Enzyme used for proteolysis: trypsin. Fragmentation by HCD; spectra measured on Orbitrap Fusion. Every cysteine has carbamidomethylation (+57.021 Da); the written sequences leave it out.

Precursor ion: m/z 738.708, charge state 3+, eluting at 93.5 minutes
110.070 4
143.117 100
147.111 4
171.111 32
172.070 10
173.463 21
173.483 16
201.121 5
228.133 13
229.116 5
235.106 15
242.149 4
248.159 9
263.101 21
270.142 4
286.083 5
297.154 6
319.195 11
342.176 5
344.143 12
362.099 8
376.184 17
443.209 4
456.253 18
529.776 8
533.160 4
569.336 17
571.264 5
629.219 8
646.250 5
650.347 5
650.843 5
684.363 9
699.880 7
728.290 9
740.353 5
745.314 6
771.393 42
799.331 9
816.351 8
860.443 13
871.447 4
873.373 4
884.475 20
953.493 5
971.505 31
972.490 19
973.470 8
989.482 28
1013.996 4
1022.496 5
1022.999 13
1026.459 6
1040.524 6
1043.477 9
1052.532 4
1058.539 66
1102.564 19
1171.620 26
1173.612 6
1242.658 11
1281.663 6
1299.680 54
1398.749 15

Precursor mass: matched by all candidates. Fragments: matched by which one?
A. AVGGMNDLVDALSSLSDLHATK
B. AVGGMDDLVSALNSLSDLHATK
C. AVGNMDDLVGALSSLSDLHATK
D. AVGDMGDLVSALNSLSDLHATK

C
Matched b and y fragment ions: 17 for A, 13 for B, 24 for C and 13 for D.

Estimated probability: 99%
Fragment assignments:
147.111,y1 +K
248.159,y2 +T
319.195,y3 +A
456.253,y4 +H
569.336,y5 +L
684.363,y6 +D
771.393,y7 +S
884.475,y8 +L
971.505,y9 +S
1058.539,y10 +S
529.776,y10^2
1171.620,y11 +L
1242.658,y12 +A
1299.680,y13 +G
650.347,y13^2
1398.749,y14 +V
699.880,y14^2
871.447,y17^2 +DDL
1022.496,y20^2 +GNM
171.111,b2 +AV
228.133,b3 +G
342.176,b4 +N
816.351,b8
1043.477,b11 +VGA
953.493,y9-18
1040.524,y10-18
1281.663,y13-18
799.331,b8-17
1026.459,b11-17
143.117,a2
172.070,int. GN
201.121,int. LS
229.116,int. DL
242.149,int. GAL
344.143,int. DDL
362.099,int. MDD
443.209,int. DDLV
110.070,immonium H
650.843,y13^2 isotope
Looks chimeric with: DFLLEDTVEQLR, charge 2, m/z 739.38; its peaks: b2 263.101, b3 376.184, y7 860.443, y8 989.482, y9 1102.564